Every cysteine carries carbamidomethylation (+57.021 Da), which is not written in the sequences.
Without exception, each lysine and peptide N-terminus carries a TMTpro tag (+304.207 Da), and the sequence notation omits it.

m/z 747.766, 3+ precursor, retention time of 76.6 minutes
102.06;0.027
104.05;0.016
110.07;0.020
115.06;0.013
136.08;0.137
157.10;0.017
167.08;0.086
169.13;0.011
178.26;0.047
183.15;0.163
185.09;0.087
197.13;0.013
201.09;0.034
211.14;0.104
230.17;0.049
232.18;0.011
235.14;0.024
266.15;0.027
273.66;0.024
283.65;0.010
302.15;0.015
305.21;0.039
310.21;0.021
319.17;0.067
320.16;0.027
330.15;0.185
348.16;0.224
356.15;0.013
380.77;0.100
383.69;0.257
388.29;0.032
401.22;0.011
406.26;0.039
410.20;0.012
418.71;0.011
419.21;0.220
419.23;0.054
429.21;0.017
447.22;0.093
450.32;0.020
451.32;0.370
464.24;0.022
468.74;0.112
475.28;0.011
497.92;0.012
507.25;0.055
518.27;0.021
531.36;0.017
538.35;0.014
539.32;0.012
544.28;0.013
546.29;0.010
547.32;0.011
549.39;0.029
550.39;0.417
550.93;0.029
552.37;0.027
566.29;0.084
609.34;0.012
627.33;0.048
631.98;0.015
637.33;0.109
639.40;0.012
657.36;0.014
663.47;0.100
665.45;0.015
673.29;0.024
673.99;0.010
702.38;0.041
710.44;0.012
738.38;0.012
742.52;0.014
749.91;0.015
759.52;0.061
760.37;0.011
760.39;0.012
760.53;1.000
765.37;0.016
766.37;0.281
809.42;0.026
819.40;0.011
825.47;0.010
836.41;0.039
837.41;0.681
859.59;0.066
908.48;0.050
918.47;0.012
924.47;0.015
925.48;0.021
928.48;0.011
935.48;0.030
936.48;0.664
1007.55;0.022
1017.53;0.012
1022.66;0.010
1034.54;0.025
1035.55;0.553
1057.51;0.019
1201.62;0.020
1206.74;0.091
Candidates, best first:
1) TCAEAVVPSYVPIVK (prob. 99%)
Elemental formula: C90[13C]14H171N19[15N]4O28S | Calculated mass: 2240.2736 Da | Bonds covered: 13 of 14 | Protein match: Oxygen-dependent coproporphyrinogen-III oxidase, mitochondrial (Cpox, P36552) | Species: Mus musculus | Precursor neutral mass: 2240.276 Da
Annotated peaks:
760.53: y4
837.41: b5
936.48: b6
1035.55: b7
550.39: y2
451.32: y1
766.37: b4
348.16: int(PSY)
330.15: int(PSY-H2O)
183.15: int(PI-CO)
136.08: immonium Y
637.33: b3
211.14: int(PI)
380.77: y4²⁺
663.47: y3
447.22: int(VPSY)
1206.74: y8
185.09: int(PS)
167.08: int(PS-H2O)
566.29: b2
859.59: y5
908.48: a6
305.21: tag ion
406.26: b1
201.09: int(AE)
102.06: immonium E
809.42: a5
1007.55: a7
310.21: int(VPI)
1201.62: b9-H2O
157.10: int(PS-CO)
657.36: int(PSYVPI)
742.52: y4-H2O
544.28: int(PSYVP)
197.13: int(VP)
738.38: a4
609.34: a3
918.47: b6-H2O
1017.53: b7-H2O
819.40: b5-H2O
169.13: int(VP-CO)
1022.66: y6

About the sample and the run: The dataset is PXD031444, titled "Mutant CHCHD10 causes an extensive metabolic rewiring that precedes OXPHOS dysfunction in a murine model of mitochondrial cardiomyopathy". The sample was sourced from Mus musculus. Conditions of this sample: material: heart. Peptides were generated by digestion with trypsin. Which instrument and fragmentation? Orbitrap Fusion Lumos and HCD.